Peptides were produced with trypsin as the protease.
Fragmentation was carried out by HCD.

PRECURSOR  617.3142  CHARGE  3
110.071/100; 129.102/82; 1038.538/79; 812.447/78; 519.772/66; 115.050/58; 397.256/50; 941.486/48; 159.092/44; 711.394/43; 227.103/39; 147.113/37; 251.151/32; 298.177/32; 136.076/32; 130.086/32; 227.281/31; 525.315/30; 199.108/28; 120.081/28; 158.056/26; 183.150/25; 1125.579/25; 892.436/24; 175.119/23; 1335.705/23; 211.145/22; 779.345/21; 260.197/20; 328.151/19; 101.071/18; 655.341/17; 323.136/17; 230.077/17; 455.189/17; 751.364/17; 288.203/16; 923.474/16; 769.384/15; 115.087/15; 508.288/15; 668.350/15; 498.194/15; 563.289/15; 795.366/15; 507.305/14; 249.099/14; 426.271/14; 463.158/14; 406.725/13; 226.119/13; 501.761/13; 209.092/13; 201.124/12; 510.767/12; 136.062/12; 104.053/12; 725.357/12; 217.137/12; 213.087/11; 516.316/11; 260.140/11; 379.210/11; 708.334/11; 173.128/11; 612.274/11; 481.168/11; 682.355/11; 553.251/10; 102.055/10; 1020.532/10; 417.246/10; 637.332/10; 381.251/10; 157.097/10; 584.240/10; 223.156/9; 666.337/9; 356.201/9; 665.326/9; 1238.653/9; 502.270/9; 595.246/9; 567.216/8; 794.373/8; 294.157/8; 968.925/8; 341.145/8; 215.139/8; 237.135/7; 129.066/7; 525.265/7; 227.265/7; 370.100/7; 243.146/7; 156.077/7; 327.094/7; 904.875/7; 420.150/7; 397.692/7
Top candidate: (carb)-NDNKPLSPETWQHLK
Reliability: more likely than not, 70%
Measured neutral mass: 1848.921 Da
Interpreted peaks:
- Q immonium, 101.071
- E immonium, 102.055
- H immonium, 110.071
- y(1)-H2O, 129.102
- y(1)-NH3, 130.086
- y(1), 147.113
- b(1), 158.056
- W immonium, 159.092
- int. LS-CO, 173.128
- int. PL-CO, 183.150
- int. PE-CO, 199.108
- int. LS, 201.124
- int. PE-H2O, 209.092
- int. PL, 211.145
- int. HL-CO, 223.156
- int. PE, 227.103
- int. DN, 230.077
- int. NK, 243.146
- int. HL, 251.151
- y(2), 260.197
- int. PLS, 298.177
- int. PET, 328.151
- y(5)²⁺, 356.201
- b(3)-NH3, 370.100
- int. QHL, 379.210
- y(3), 397.256
- b(7)-H2O²⁺, 397.692
- y(6)²⁺, 406.725
- int. KPLS, 426.271
- b(4)-NH3, 498.194
- y(4)-H2O, 507.305
- y(4)-NH3, 508.288
- y(8)-H2O²⁺, 510.767
- y(8)²⁺, 519.772
- y(4), 525.315
- int. TWQH, 553.251
- y(9)²⁺, 563.289
- b(5)-NH3, 595.246
- b(5), 612.274
- y(11)²⁺, 668.350
- b(6)-NH3, 708.334
- y(5), 711.394
- b(6), 725.357
- int. PETWQH, 779.345
- b(7)-H2O, 794.373
- b(7)-NH3, 795.366
- y(6), 812.447
- y(7)-H2O, 923.474
- y(7), 941.486
- y(8)-H2O, 1020.532
- y(8), 1038.538
- y(9), 1125.579
- y(10), 1238.653
- y(11), 1335.705